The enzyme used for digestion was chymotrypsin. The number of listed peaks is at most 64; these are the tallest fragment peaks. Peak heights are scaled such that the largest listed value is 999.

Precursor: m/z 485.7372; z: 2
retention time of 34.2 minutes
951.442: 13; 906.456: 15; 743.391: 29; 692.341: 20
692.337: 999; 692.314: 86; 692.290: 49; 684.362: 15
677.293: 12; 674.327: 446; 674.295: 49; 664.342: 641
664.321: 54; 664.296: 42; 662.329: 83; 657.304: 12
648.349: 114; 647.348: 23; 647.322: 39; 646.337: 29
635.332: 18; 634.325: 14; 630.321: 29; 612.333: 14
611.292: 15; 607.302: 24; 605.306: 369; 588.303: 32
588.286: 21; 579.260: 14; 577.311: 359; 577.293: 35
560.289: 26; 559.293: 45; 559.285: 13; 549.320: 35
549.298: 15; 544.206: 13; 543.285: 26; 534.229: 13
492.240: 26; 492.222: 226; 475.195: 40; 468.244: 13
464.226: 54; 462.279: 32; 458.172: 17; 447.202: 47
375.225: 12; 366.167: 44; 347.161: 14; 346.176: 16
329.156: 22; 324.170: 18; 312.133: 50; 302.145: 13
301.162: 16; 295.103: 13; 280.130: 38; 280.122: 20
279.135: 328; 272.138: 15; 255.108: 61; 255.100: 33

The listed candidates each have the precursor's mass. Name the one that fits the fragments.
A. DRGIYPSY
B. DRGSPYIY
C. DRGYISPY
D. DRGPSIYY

C. Ion matches (b and y): 4 for A, 2 for B, 7 for C and 2 for D.

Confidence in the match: secure, 99%
Labelled peaks:
255.108	b2-NH3
272.138	b2
279.135	y2
301.162	a3
312.133	b3-NH3
329.156	b3
366.167	y3
464.226	a4
475.195	b4-NH3
492.222	b4
577.311	a5
605.306	b5
664.342	a6
674.327	b6-H2O
692.337	b6